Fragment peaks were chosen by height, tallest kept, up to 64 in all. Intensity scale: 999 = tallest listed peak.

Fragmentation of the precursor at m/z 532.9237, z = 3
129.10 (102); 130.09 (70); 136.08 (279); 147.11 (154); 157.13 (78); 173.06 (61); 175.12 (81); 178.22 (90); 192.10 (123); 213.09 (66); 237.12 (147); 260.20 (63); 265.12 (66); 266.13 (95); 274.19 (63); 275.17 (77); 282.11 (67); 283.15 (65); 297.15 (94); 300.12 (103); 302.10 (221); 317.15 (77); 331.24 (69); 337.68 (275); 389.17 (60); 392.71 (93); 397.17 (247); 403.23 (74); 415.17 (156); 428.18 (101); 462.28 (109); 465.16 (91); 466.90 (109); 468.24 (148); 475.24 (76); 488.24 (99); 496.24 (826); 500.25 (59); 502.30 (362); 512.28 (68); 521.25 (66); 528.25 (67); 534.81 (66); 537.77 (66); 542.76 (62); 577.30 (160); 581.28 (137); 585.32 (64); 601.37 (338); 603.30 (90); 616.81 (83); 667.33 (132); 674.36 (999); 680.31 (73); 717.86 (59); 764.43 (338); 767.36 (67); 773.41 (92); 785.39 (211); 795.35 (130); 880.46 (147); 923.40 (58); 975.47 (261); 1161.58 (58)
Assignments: y1 +K = 147.11, y2 +L = 260.20, y3 +A = 331.24, y4 +M = 462.28, y5 +D = 577.30, y6 +P = 674.36, y6++ = 337.68, b3 +AGH = 266.13, b4 +M = 397.17, b5 +V = 496.24, b6++ +P = 297.15, b8 +SD = 795.35, y1-H2O = 129.10, y1-NH3 = 130.09, y7-NH3 = 785.39, y7-H2O++ = 392.71, y10-NH3++ = 542.76, b8-H2O++ = 389.17, a5 = 468.24, internal PD = 213.09, internal PSD-H2O = 282.11, internal PSD = 300.12, internal PDMA = 415.17, internal PSDQ = 428.18, internal PDMAL = 528.25
Best candidate: AGHMVPSDQPDMALK
Match probability: 0.99
Mods: none
Molecular formula: C67H109N19O22S2
Precursor mass error: +3.5 ppm
Share of listed intensity explained: 50%
Bonds covered: 11 of 14
Order taken from the database: A1-H3, S7-D8
Looks chimeric with: DGEYVVEVR/2 at m/z 533.27, with b2 = 173.06, y1 = 175.12, y2 = 274.19, b3 = 302.10, y3 = 403.23, b4 = 465.16, y4 = 502.30, y5 = 601.37, y6 = 764.43

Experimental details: Peptides were generated by digestion with trypsin. Instrument: Orbitrap Fusion Lumos, HCD.